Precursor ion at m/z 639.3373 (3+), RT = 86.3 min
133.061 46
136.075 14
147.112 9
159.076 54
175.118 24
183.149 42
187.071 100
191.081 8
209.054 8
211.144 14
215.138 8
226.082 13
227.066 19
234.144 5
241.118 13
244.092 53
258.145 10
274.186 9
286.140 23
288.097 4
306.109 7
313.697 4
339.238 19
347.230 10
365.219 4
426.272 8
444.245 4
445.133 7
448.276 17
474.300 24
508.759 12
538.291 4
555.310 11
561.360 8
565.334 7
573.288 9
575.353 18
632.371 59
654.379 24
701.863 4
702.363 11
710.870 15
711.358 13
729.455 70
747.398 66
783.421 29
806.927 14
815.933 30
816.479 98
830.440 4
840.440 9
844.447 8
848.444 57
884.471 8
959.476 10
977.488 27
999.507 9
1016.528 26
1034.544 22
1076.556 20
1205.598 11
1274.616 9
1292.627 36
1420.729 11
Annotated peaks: 159.076 [a2] | 175.118 [y1] | 183.149 [int(PI-CO)] | 187.071 [b2] | 211.144 [int(PI)] | 258.145 [a3] | 274.186 [y2] | 286.140 [b3] | 339.238 [int(PIK)] | 426.272 [int(PIKS)] | 444.245 [int(KSEV)] | 474.300 [y4] | 555.310 [int(PIKSE)] | 575.353 [y5] | 632.371 [y6] | 654.379 [int(PIKSEV)] | 701.863 [y13-H2O++] | 710.870 [y13++] | 747.398 [y7] | 806.927 [y15-H2O++] | 815.933 [y15++] | 830.440 [y8-H2O] | 840.440 [b8] | 848.444 [y8] | 959.476 [y9-H2O] | 977.488 [y9] | 1076.556 [y10] | 1205.598 [y11] | 1274.616 [y12-H2O] | 1292.627 [y12] | 1420.729 [y13]
First choice: DAVPIKSEVETN[Deamidated]GTSIVR, near certain
Chemical formula: C81H138N22O31; Monoisotopic mass: 1914.9898 Da; Backbone bonds with an ion: 14 of 17; Protein: Tricalbin-2 (TCB2, P48231); Measured neutral mass: 1914.990 Da; Order taken from the database: D1-A2, P4-I5, S15-I16

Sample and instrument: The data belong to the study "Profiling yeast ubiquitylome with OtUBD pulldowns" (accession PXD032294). Sample origin: Saccharomyces cerevisiae. The sample: material: whole cell lysate, affinity pulldown eluate; medium: YPD; time: mid-exponential phase. Digested with trypsin. MS/MS acquired on Q Exactive.